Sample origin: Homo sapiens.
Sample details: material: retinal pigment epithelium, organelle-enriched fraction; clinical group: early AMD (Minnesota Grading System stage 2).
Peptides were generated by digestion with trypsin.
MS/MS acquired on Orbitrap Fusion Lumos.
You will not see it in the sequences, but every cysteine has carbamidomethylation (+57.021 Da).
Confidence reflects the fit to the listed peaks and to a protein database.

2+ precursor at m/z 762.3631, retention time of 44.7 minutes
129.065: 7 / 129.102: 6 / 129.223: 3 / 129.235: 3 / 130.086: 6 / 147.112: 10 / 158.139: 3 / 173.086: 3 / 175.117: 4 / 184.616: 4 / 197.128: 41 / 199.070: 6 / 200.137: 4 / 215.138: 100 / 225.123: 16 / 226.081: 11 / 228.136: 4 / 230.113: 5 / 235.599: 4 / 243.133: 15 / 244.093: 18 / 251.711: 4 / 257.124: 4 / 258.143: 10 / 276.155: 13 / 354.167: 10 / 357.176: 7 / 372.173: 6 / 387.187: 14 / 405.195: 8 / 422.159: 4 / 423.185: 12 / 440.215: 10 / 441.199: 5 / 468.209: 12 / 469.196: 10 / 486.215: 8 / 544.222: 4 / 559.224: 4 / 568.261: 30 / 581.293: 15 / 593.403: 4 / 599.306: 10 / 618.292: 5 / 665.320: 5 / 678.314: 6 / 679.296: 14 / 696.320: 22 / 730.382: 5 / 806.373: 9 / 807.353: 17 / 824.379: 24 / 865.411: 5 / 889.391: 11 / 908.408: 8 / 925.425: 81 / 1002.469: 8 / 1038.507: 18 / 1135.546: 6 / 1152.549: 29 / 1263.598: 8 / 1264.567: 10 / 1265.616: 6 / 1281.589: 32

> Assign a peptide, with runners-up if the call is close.
EIENLTQQYEEK
Confidence in the match: 0.99
Could also be: none close

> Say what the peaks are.
215.138 is a2, 925.425 is y7, 1281.589 is y10, 568.261 is y4, 1152.549 is y9, 824.379 is y6, 696.320 is y5, 1038.507 is y8, 244.093 is int EN, 807.353 is y6-NH3, 225.123 is b2-H2O, 243.133 is b2, 581.293 is b5-H2O, 679.296 is y5-NH3, 387.187 is y3-H2O, 276.155 is y2, 468.209 is b4-H2O, 226.081 is int EN-H2O, 354.167 is b3-H2O, 1264.567 is y10-NH3, 258.143 is y2-H2O, 469.196 is b4-NH3, 147.112 is y1, 599.306 is b5, 806.373 is y6-H2O, 486.215 is b4, 405.195 is y3, 908.408 is y7-NH3, 1263.598 is y10-H2O, 357.176 is int IEN, 678.314 is y5-H2O, 129.102 is y1-H2O, 372.173 is b3, 130.086 is y1-NH3, 230.113 is int TQ, 228.136 is int NL, 257.124 is int QQ, 200.137 is int NL-CO

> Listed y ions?
y1, y2, y3, y4, y5, y6, y7, y8, y9 and y10.

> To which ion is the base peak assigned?
Ion: a2. m/z: 215.138. Corresponds to the first 2 residues (EI), charge 1+, minus CO.

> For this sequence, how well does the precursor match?
By calculation the m/z is 762.3648, which means an error of -2.3 ppm.

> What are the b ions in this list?
b2, b3, b4 and b5.